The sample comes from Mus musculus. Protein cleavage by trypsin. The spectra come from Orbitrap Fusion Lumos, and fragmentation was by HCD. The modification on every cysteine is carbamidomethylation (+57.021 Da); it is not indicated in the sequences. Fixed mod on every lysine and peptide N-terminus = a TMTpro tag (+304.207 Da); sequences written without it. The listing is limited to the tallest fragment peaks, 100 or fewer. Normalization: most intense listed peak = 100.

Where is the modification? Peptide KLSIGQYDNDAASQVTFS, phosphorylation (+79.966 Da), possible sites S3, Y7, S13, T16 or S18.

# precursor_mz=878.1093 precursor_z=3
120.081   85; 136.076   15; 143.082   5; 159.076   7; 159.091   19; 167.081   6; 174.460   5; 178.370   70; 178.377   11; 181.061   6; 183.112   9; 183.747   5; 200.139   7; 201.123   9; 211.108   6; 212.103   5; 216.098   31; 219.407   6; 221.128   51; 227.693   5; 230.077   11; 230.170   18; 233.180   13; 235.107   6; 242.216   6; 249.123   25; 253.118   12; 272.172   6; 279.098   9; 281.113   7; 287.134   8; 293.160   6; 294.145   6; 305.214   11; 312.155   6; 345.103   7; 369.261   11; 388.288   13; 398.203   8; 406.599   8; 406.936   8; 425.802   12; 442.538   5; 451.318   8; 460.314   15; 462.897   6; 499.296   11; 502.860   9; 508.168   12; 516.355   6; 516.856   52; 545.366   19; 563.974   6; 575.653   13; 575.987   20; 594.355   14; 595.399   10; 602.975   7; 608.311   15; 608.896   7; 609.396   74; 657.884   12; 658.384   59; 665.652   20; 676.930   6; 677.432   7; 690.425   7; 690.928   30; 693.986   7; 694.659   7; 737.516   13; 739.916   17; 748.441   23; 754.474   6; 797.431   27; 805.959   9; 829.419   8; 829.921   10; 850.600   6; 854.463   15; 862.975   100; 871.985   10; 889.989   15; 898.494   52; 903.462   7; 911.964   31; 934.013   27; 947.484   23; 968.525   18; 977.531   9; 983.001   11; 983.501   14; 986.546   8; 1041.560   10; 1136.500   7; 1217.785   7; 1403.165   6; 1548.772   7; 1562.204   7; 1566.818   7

The modified residue is S3: KLS[+79.9663]IGQYDNDAASQVTFS. Compatible with b5^2 at 594.355 and b6^2 at 658.384: S3. Not compatible: Y7. The observation of b6^2 at 658.384, b8^2 at 797.431 and b10^2 at 911.964 is consistent with S3 and inconsistent with S13. b6^2 at 658.384, b8^2 at 797.431 and b10^2 at 911.964 can be explained by S3 but not by T16.

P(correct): 0.99
Ion assignments:
120.081  F immonium
136.076  Y immonium
143.082  int. AA
159.076  int. AS
183.112  int. VT-H2O
201.123  int. VT
216.098  int. SQ
221.128  int. TF-CO
230.077  int. DN
235.107  y2-H2O
249.123  int. TF
253.118  y2
279.098  int. YD
287.134  int. ASQ
305.214  cleaved tag
345.103  int. DND
369.261  b1^2
425.802  b2^2
460.314  b3-H3PO4^2
508.168  int. YDND
516.856  b4-H3PO4^2
545.366  b5-H3PO4^2
594.355  b5^2
609.396  b6-H3PO4^2
658.384  b6^2
690.928  b7-H3PO4^2
737.516  b1
739.916  b7^2
748.441  b8-H3PO4^2
797.431  b8^2
850.600  b2
862.975  b10-H3PO4^2
898.494  b11-H3PO4^2
911.964  b10^2
934.013  b12-H3PO4^2
947.484  b11^2
977.531  b13-H3PO4^2
983.001  b12^2
983.501  b12^2 iso1
1041.560  b14-H3PO4^2
1217.785  b6-H3PO4